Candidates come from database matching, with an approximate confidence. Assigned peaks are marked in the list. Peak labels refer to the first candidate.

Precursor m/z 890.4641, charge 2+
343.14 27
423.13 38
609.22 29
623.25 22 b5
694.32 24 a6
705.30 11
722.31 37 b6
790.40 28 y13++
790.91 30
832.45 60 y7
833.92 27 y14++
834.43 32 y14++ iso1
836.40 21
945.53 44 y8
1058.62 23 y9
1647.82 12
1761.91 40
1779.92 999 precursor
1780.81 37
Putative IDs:
1) ISC[Carbamidomethyl]FDVILNNEVTKK, probability 90%
Molecular formula: C78H130N20O25S; Intensity explained: 84%; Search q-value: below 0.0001; Measured neutral mass: 1778.914 Da

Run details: The peptides result from digestion with trypsin.